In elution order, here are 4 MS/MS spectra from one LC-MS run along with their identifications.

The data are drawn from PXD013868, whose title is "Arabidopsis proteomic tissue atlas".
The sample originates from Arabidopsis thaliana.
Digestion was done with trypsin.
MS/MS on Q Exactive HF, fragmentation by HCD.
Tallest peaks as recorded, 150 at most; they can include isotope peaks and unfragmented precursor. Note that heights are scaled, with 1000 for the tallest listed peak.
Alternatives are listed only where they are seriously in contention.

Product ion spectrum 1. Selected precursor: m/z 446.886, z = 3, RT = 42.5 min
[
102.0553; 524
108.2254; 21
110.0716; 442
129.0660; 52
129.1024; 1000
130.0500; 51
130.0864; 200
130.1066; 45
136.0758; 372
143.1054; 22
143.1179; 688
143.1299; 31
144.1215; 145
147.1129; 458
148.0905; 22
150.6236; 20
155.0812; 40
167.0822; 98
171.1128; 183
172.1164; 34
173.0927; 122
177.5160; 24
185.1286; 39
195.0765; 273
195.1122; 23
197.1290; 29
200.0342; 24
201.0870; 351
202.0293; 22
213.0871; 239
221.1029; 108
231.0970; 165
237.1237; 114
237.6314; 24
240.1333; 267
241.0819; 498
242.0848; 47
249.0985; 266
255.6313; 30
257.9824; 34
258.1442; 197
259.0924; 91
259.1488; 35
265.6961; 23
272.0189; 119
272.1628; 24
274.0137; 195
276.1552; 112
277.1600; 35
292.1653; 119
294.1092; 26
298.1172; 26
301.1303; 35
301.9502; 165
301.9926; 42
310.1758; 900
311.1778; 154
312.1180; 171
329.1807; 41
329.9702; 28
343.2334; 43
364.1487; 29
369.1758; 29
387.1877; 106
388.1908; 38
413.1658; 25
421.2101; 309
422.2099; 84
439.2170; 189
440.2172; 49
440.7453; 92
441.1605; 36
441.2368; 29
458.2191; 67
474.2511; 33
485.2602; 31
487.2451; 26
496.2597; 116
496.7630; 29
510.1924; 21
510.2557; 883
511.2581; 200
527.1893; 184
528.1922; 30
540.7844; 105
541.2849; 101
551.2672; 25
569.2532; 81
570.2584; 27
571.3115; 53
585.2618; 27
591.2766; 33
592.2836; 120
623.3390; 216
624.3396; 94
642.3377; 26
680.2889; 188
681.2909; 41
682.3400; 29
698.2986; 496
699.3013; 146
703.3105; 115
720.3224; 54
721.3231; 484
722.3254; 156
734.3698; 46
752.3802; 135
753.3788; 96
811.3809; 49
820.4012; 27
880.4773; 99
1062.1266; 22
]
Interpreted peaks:
102.0553 → a1
129.1024 → y1-H2O
130.0864 → y1-NH3
130.1066 → y1-H2O iso1
136.0758 → Y immonium
147.1129 → y1
173.0927 → internal EA-CO
185.1286 → internal IA
201.0870 → internal EA
231.0970 → a2
240.1333 → internal EK-H2O
241.0819 → b2-H2O
242.0848 → b2-H2O iso1
255.6313 → y4++
258.1442 → internal EK
259.0924 → b2
259.1488 → internal EK iso1
292.1653 → y2-H2O
310.1758 → y2
311.1778 → y2 iso1
312.1180 → b3-H2O
329.1807 → internal AEK
364.1487 → internal AEY
369.1758 → internal EKE-H2O
387.1877 → internal EKE
388.1908 → internal EKE iso1
421.2101 → y3-H2O
422.2099 → y3-H2O iso1
439.2170 → y3
440.2172 → y3 iso1
440.7453 → y7++
441.1605 → b4-H2O
496.2597 → y8-H2O++
496.7630 → y8-H2O++ iso1
510.2557 → y4
511.2581 → y4 iso1
540.7844 → y9++
541.2849 → y9++ iso1
569.2532 → b5-H2O
570.2584 → b5-H2O iso1
623.3390 → y5
624.3396 → y5 iso1
698.2986 → b6-H2O
699.3013 → b6-H2O iso1
734.3698 → y6-H2O
752.3802 → y6
753.3788 → y6 iso1
811.3809 → b7-H2O
880.4773 → y7
What it could be:
* EEAEKEIAEYK (99%)
Modified residues: none
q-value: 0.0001

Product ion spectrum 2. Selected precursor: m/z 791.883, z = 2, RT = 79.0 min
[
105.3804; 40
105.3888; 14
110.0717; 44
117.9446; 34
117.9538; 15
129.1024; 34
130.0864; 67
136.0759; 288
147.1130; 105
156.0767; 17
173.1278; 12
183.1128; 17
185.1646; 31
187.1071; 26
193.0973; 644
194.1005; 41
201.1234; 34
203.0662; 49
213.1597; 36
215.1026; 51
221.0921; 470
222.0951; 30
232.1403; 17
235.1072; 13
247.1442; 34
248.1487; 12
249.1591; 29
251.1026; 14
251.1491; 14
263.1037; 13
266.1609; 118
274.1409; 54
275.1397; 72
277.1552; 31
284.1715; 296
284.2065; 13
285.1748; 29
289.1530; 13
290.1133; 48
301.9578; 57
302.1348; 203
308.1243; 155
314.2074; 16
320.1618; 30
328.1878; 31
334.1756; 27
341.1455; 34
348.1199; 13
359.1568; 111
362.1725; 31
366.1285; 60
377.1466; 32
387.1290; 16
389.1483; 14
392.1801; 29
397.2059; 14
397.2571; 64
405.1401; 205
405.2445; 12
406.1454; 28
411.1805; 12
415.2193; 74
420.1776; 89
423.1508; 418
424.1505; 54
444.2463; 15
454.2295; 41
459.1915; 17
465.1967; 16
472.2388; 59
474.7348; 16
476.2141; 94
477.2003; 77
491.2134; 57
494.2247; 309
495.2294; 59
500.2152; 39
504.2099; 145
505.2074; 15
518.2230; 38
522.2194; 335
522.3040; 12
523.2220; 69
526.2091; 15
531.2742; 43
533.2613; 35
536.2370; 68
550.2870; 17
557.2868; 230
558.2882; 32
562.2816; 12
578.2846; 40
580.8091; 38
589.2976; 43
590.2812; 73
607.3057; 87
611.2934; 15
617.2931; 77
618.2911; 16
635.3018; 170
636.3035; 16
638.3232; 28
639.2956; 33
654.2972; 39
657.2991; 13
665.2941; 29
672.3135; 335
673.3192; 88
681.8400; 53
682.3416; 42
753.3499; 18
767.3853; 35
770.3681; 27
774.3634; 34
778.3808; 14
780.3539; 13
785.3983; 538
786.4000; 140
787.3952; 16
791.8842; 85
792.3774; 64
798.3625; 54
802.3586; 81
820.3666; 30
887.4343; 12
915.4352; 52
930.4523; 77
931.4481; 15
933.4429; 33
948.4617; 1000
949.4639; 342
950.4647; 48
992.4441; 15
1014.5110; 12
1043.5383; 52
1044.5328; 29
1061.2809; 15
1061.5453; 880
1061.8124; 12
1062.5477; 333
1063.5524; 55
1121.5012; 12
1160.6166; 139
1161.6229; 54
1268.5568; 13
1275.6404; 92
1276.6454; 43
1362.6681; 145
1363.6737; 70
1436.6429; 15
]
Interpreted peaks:
110.0717 → H immonium
129.1024 → y1-H2O
130.0864 → y1-NH3
136.0759 → Y immonium
147.1130 → y1
185.1646 → internal VL-CO
187.1071 → internal DV-CO
193.0973 → a2
194.1005 → a2 iso1
203.0662 → internal SD
213.1597 → internal VL
215.1026 → internal DV
221.0921 → b2
222.0951 → b2 iso1
249.1591 → internal LY-CO
251.1026 → internal YS
251.1491 → internal LH
266.1609 → y2-H2O
277.1552 → internal LY
284.1715 → y2
285.1748 → y2 iso1
290.1133 → b3-H2O
302.1348 → internal SDV
308.1243 → b3
328.1878 → internal DVL
348.1199 → internal YSD-H2O
366.1285 → internal YSD
389.1483 → internal LDC(+57.02)
392.1801 → internal YLD
397.2571 → y3
405.1401 → b4-H2O
406.1454 → b4-H2O iso1
411.1805 → internal C(+57.02)LH
415.2193 → internal SDVL
423.1508 → b4
424.1505 → b4 iso1
465.1967 → internal YSDV
474.7348 → y7++
494.2247 → a5
495.2294 → a5 iso1
504.2099 → b5-H2O
522.2194 → b5
523.2220 → b5 iso1
526.2091 → internal DC(+57.02)LH
531.2742 → y8++
557.2868 → y4
558.2882 → y4 iso1
580.8091 → y9++
607.3057 → a6
617.2931 → b6-H2O
618.2911 → b6-H2O iso1
635.3018 → b6
636.3035 → b6 iso1
638.3232 → y10++
654.2972 → y5-H2O
672.3135 → y5
673.3192 → y5 iso1
681.8400 → y11++
682.3416 → y11++ iso1
767.3853 → y6-H2O
770.3681 → a7
780.3539 → b7-H2O
785.3983 → y6
786.4000 → y6 iso1
791.8842 → prec++
798.3625 → b7
930.4523 → y7-H2O
931.4481 → y7-H2O iso1
948.4617 → y7
949.4639 → y7 iso1
950.4647 → y7 iso2
1043.5383 → y8-H2O
1044.5328 → y8-H2O iso1
1061.5453 → y8
1062.5477 → y8 iso1
1063.5524 → y8 iso2
1160.6166 → y9
1161.6229 → y9 iso1
1275.6404 → y10
1276.6454 → y10 iso1
1362.6681 → y11
1363.6737 → y11 iso1
1436.6429 → b12
What it could be:
* GYSDVLYLDC(+57.02)LHK (99%)
Modified residues: carbamidomethylation on C10
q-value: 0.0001
Probable co-eluting peptide: SLLFETADDESNIK (2+), giving b2 201.1234, b3 314.2074, y7 820.3666, b10 1121.5012, y11 1268.5568

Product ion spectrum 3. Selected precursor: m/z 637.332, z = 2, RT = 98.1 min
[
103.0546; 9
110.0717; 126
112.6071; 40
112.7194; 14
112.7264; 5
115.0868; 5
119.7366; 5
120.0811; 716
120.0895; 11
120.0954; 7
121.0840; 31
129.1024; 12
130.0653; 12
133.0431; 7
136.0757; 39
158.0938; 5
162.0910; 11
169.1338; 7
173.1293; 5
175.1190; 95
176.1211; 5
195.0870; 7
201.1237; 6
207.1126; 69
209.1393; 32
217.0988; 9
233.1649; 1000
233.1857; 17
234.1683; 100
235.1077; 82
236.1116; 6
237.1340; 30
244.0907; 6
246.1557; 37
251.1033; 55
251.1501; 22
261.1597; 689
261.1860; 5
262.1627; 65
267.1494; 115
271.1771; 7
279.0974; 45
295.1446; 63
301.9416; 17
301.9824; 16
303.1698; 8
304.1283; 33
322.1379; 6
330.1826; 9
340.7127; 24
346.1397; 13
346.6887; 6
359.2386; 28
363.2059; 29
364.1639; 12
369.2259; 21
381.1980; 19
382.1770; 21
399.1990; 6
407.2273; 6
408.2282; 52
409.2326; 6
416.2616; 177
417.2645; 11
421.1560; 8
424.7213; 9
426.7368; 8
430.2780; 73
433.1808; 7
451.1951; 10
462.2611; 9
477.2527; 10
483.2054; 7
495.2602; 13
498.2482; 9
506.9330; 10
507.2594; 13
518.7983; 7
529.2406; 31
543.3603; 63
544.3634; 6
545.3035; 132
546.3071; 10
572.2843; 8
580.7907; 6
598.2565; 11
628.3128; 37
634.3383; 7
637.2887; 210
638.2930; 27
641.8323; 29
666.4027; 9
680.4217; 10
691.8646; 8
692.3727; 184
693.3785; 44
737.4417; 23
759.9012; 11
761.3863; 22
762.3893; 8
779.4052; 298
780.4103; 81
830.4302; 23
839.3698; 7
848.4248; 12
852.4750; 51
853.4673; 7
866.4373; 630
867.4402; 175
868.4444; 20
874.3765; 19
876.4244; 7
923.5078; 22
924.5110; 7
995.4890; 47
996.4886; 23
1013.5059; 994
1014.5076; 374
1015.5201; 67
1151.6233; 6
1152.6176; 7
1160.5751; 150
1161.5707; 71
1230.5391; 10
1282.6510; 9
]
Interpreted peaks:
120.0811 → F immonium
121.0840 → F immonium iso1
158.0938 → y1-NH3
175.1190 → y1
176.1211 → y1 iso1
207.1126 → internal FS-CO
217.0988 → internal FS-H2O
233.1649 → a2
234.1683 → a2 iso1
235.1077 → internal FS
236.1116 → internal FS iso1
246.1557 → y2
261.1597 → b2
262.1627 → b2 iso1
267.1494 → internal FF-CO
295.1446 → internal FF
304.1283 → internal FSS-H2O
322.1379 → internal FSS
346.6887 → y6++
359.2386 → y3
364.1639 → internal FFS-H2O
381.1980 → y7-H2O++
382.1770 → internal FFS
408.2282 → b3
409.2326 → b3 iso1
416.2616 → y4
417.2645 → y4 iso1
424.7213 → y8-H2O++
477.2527 → b4-H2O
495.2602 → b4
498.2482 → y9-H2O++
507.2594 → y9++
545.3035 → y5
546.3071 → y5 iso1
580.7907 → y10++
692.3727 → y6
693.3785 → y6 iso1
779.4052 → y7
780.4103 → y7 iso1
848.4248 → y8-H2O
866.4373 → y8
867.4402 → y8 iso1
868.4444 → y8 iso2
995.4890 → y9-H2O
996.4886 → y9-H2O iso1
1013.5059 → y9
1014.5076 → y9 iso1
1015.5201 → y9 iso2
1160.5751 → y10
1161.5707 → y10 iso1
What it could be:
* IFFSSFEGLAR (99%)
Modified residues: none
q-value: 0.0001
Probable co-eluting peptide: DYIHVMDLADGHIAALR (3+), giving b2 279.0974, y4 430.2780, b4 529.2406, y5 543.3603, b5 628.3128, y6 680.4217, y7 737.4417, b7 874.3765, y9 923.5078, y11 1151.6233, b11 1230.5391, y12 1282.6510

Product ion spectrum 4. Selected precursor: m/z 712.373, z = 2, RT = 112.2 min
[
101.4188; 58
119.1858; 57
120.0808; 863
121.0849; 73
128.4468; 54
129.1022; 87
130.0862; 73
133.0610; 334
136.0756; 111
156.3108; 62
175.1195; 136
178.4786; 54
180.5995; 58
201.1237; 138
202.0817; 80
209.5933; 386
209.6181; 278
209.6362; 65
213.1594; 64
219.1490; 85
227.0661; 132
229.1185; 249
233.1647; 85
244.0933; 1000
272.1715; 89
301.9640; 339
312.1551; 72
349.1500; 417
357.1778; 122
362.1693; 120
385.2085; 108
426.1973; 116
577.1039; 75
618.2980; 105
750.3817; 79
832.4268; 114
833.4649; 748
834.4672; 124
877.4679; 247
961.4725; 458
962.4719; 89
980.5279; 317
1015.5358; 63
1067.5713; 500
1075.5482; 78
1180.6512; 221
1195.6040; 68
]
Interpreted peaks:
120.0808 → F immonium
121.0849 → F immonium iso1
136.0756 → Y immonium
175.1195 → y1
201.1237 → internal LS
213.1594 → internal VL
227.0661 → b2-NH3
244.0933 → b2
357.1778 → b3
426.1973 → b4-H2O
833.4649 → y6
834.4672 → y6 iso1
980.5279 → y7
1067.5713 → y8
1180.6512 → y9
What it could be:
* DQLSFPYVLWR (99%)
Modified residues: none
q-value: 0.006